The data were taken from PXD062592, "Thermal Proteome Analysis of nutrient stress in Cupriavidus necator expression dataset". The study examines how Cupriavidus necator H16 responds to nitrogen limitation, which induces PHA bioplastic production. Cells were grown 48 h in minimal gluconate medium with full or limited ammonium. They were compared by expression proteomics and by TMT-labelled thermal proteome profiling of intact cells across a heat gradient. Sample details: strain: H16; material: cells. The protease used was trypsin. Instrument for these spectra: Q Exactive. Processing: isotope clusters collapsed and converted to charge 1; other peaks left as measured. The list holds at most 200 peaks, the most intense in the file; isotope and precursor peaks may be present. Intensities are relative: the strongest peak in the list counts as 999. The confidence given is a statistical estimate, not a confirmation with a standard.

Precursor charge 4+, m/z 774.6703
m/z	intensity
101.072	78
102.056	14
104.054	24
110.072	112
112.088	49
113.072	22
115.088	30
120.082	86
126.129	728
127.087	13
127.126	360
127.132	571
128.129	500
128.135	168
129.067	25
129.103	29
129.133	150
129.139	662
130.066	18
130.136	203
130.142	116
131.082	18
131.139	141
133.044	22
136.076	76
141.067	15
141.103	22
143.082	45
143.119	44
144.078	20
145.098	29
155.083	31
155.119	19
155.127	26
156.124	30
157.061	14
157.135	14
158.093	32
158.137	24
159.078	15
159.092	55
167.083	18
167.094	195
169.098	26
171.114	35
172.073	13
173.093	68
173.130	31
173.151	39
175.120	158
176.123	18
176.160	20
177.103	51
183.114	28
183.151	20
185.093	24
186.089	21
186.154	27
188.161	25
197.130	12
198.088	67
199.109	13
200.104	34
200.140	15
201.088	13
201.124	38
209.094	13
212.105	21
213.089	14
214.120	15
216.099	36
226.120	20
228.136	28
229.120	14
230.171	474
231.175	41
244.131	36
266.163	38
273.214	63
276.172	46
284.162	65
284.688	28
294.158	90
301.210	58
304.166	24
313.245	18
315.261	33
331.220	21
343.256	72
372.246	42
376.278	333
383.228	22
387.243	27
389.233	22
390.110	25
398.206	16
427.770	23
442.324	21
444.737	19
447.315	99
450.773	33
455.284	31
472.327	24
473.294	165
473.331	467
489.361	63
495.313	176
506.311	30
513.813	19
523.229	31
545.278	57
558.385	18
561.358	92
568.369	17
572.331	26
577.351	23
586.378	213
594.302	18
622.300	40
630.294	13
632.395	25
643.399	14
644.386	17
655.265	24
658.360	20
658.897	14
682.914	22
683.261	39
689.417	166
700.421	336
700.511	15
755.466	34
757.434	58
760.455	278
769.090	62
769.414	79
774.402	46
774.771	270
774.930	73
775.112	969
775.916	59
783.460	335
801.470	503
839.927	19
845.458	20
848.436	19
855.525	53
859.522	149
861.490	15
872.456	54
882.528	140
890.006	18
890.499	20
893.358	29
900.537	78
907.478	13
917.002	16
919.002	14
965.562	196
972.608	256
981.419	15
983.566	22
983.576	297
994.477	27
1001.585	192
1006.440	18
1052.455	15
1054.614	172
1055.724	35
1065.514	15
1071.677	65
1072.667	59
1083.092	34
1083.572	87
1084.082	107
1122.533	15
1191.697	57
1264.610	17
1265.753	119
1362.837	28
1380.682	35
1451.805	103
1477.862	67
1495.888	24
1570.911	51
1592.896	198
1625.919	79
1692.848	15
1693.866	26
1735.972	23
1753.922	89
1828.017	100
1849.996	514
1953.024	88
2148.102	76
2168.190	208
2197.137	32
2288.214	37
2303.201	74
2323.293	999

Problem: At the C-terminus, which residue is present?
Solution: Lysine [K].

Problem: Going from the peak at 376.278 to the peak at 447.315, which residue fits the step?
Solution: Here the gap is 71.037, a match for alanine (A) with its residue mass of 71.037.

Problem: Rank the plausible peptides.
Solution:
* [TMT6plex]-AATLNTVTAAAQC[Carbamidomethyl]GGDVH[Carbamidomethyl]VLVAGANAK[TMT6plex] [0.90]

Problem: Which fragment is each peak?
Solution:
mz,ion
101.07,imm(Q)
110.07,imm(H)
126.13,tag reporter
127.13,tag reporter
127.13,tag reporter
128.13,tag reporter
128.14,tag reporter
129.13,tag reporter
129.14,tag reporter
130.14,tag reporter
130.14,tag reporter
131.14,tag reporter
133.04,imm(C(cam))
200.10,internal-AGA
214.12,internal-AAA
226.12,internal-TAA-H2O
228.14,internal-VAG
230.17,intact tag
231.18,intact tag isotope
244.13,internal-TAA
273.21,a1+
301.21,b1+
372.25,b2+
376.28,y1+
390.11,internal-C[Carbamidomethyl]GGD
447.32,y2+
455.28,b3-H2O+
473.29,b3+
506.31,internal-VH[Carbamidomethyl]VL
558.39,a4+
561.36,y3+
568.37,b4-H2O+
586.38,b4+
632.40,y4+
682.91,y11++
689.42,y5+
700.42,b5+
760.46,y6+
783.46,b6-H2O+
801.47,b6+
859.52,y7+
882.53,b7-H2O+
900.54,b7+
972.61,y8+
983.58,b8-H2O+
1001.59,b8+
1054.61,b9-H2O+
1071.68,y9+
1265.75,y10+
1753.92,y15+
1953.02,y17+

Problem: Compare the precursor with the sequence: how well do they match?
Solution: Computed m/z 774.6723, giving -2.5 ppm error.

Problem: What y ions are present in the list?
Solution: y1, y2, y3, y4, y5, y6, y7, y8, y9, y10, y11, y15 and y17.

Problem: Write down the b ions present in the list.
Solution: b1, b2, b3, b4, b5, b6, b7 and b8.

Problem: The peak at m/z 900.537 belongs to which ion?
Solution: m/z 900.537 = b7+; the first 7 residues (AATLNTV), charge 1+.